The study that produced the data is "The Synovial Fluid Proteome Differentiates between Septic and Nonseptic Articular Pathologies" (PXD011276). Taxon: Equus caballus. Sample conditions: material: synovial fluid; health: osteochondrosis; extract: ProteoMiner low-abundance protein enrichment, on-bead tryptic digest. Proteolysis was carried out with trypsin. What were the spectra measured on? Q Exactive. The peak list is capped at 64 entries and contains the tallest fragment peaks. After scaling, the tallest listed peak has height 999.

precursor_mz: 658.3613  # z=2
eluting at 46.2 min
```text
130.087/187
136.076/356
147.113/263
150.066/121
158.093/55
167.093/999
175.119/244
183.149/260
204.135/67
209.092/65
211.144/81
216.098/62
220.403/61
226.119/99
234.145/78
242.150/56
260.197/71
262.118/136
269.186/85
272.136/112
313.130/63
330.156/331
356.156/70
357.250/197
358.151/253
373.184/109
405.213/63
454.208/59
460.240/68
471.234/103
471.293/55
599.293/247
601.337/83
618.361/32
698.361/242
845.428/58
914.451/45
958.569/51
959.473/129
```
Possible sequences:
- [Carbamidomethyl]-HYLQVFNPIK (0.55)
- H[Carbamidomethyl]YLQVFNPIK (0.15)
- something unlisted (0.30)
Neutral mass: 1314.708 Da
Interpreted peaks for the leading candidate: 130.087 [y1-NH3]; 136.076 [immonium Y]; 147.113 [y1]; 167.093 [a1]; 183.149 [int PI-CO]; 211.144 [int PI]; 242.150 [int LQ]; 260.197 [y2]; 262.118 [int FN]; 330.156 [a2]; 357.250 [y3]; 358.151 [b2]; 405.213 [int YLQ]; 471.234 [b3]; 471.293 [y4]; 599.293 [b4]; 601.337 [y5-NH3]; 618.361 [y5]; 698.361 [b5]; 845.428 [b6]; 958.569 [y8]; 959.473 [b7]